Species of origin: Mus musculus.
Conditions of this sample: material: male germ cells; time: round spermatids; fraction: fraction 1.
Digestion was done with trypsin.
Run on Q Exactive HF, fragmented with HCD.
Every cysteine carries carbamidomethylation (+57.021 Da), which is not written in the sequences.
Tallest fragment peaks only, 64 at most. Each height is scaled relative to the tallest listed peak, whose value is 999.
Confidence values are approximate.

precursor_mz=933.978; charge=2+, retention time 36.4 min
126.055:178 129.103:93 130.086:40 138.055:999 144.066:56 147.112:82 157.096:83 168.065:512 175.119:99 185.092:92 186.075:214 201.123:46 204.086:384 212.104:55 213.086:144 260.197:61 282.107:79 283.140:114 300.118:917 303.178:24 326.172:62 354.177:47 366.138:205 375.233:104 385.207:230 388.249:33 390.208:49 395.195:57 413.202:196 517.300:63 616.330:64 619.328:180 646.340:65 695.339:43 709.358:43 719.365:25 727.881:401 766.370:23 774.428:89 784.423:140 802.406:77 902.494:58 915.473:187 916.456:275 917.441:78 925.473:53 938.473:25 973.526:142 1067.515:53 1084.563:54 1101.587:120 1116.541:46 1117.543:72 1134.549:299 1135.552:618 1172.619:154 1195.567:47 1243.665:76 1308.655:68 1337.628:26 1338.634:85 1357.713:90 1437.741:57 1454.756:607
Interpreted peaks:
m/z 147.112: y1 +K
m/z 260.197: y2 +L
m/z 388.249: y3 +Q
m/z 517.300: y4 +E
m/z 646.340: y5 +E
m/z 774.428: y6 +K
m/z 902.494: y7 +Q
m/z 973.526: y8 +A
m/z 1101.587: y9 +Q
m/z 1172.619: y10 +A
m/z 1243.665: y11 +A
m/z 1357.713: y12 +N
m/z 1454.756: y13 +P
m/z 727.881: y13++
m/z 784.423: y14++ +L
m/z 185.092: b2 +SP
m/z 300.118: b3 +D
m/z 413.202: b4 +L
m/z 695.339: b7 +PNA
m/z 766.370: b8 +A
m/z 129.103: y1-H2O
m/z 130.086: y1-NH3
m/z 1084.563: y9-NH3
m/z 1437.741: y13-NH3
m/z 719.365: y13-NH3++
m/z 282.107: b3-H2O
m/z 395.195: b4-H2O
m/z 157.096: a2
m/z 385.207: a4
m/z 925.473: prec-NH3++
m/z 283.140: PNA internal
m/z 326.172: PDL internal
m/z 354.177: PNAA internal
Likeliest peptide: SPDLPNAAQAQKEEQLK
Match probability: 99%
Other contenders: none
Calculated monoisotopic mass: 1865.9483 Da
Bond coverage: 15 of 16
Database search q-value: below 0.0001
Protein: SWI/SNF-related matrix-associated actin-dependent regulator of chromatin subfamily A member 5 (Smarca5, Q91ZW3)
Protein's organism: Mus musculus
Neutral mass: 1865.941 Da
Order not fixed by the main ion series: S1-P2